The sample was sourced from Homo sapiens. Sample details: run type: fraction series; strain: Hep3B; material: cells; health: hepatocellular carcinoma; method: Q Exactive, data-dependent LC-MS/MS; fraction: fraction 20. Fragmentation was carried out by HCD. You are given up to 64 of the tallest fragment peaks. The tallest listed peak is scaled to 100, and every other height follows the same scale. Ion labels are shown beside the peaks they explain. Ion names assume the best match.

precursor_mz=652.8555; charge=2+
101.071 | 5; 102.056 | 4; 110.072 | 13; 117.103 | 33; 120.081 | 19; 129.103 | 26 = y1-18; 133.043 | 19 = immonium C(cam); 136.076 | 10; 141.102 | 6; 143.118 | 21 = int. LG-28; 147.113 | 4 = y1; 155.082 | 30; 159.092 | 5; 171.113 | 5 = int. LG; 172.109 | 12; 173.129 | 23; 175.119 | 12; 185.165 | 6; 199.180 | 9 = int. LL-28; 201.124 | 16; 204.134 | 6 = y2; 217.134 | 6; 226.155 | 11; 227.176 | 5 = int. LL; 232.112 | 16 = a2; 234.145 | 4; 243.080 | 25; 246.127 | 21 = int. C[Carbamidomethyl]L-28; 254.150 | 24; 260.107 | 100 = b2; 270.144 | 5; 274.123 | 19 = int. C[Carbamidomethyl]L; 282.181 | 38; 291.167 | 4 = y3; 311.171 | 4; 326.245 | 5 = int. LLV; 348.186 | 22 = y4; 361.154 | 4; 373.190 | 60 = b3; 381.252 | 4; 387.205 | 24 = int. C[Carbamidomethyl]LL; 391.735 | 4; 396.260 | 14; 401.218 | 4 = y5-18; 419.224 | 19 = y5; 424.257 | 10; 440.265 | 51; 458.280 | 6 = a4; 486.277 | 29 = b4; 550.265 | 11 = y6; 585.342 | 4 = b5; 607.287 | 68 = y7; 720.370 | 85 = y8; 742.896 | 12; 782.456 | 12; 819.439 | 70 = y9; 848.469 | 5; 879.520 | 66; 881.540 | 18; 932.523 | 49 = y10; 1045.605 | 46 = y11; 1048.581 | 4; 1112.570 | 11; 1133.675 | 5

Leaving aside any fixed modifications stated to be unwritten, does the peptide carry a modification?
Yes, carbamidomethylation on C2.

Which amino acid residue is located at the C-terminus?
Lysine [K].

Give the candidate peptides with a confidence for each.
VC[Carbamidomethyl]LLVLGMAGSGK
ID confidence: confident, 99%
Competing matches: none close

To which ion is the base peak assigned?
m/z 260.107 is labelled b2, which refers to the first 2 residues (VC), charge 1+.

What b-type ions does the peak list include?
b2, b3, b4 and b5.

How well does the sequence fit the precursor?
Error -2.1 ppm vs. calculated m/z 652.8569.

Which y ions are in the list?
y1, y2, y3, y4, y5, y6, y7, y8, y9, y10 and y11.